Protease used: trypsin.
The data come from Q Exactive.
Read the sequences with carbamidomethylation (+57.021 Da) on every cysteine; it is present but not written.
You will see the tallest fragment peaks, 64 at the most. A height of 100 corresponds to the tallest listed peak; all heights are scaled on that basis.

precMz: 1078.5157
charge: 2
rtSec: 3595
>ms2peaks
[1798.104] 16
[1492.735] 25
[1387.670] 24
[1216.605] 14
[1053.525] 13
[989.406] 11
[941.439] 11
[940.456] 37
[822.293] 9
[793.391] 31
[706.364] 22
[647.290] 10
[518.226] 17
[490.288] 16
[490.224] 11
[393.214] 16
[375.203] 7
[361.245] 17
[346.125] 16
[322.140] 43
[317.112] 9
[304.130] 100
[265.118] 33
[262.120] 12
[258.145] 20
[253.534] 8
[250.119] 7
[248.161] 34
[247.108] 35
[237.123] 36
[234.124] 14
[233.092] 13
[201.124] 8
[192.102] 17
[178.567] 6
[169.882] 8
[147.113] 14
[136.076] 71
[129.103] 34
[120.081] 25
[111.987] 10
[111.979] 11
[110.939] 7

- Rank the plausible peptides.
  YTGVNFSGNYLFSSEELTK
P(correct): 99%
Other contenders: -

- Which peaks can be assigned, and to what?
  304.130 [b3-H2O], 136.076 [imm(Y)], 322.140 [b3], 940.456 [y8], 237.123 [a2], 247.108 [b2-H2O], 129.103 [y1-H2O], 248.161 [y2], 265.118 [b2], 793.391 [y7], 120.081 [imm(F)], 1387.670 [y12], 706.364 [y6], 258.145 [TGV internal], 361.245 [y3], 518.226 [b5-NH3], 346.125 [SEE internal], 490.288 [y4], 1216.605 [y10], 147.113 [y1], 234.124 [NF-CO internal], 262.120 [NF internal]

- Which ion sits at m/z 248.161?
  m/z 248.161 represents y2, namely the last 2 residues (TK), charge 1+.